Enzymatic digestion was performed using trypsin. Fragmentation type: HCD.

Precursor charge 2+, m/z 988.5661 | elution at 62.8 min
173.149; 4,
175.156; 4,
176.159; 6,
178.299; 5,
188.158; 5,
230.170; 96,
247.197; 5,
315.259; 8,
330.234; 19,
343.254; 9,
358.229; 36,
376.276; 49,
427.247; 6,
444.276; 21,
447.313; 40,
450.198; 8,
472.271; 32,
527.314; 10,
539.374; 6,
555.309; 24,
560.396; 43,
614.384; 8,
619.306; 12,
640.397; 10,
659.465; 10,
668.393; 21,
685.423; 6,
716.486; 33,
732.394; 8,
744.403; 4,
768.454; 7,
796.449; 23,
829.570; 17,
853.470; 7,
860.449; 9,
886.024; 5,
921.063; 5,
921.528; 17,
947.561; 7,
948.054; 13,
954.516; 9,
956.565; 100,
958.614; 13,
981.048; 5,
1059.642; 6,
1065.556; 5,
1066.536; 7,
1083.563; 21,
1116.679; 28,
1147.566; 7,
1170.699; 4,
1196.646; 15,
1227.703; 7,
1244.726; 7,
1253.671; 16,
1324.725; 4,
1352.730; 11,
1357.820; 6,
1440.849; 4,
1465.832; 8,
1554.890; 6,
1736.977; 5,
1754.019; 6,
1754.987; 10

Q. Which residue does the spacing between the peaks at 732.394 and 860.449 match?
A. Gap 128.055: glutamine (Q), residue mass 128.059.

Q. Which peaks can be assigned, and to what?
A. 376.276 is y1, 447.313 is y2, 560.396 is y3, 659.465 is y4, 716.486 is y5, 829.570 is y6, 958.614 is y7, 1116.679 is y9, 1357.820 is y11, 358.229 is b1, 472.271 is b2, 619.306 is b3, 732.394 is b4, 860.449 is b5, 1147.566 is b8, 1227.703 is y10-NH3, 555.309 is b3-CH4SO, 668.393 is b4-CH4SO, 796.449 is b5-CH4SO, 853.470 is b6-CH4SO, 954.516 is b7-CH4SO, 1083.563 is b8-CH4SO, 1196.646 is b9-CH4SO, 1253.671 is b10-CH4SO, 1352.730 is b11-CH4SO, 330.234 is a1, 444.276 is a2, 956.565 is p-CH4SO 2+, 230.170 is cleaved tag

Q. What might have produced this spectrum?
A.
  [+229.1629]-QNM[+15.9949]LQGTEIGVLAK[+229.1629]: firm

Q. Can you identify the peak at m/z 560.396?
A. At m/z 560.396 the ion is y3, which denotes the last 3 residues (LAK), charge 1+.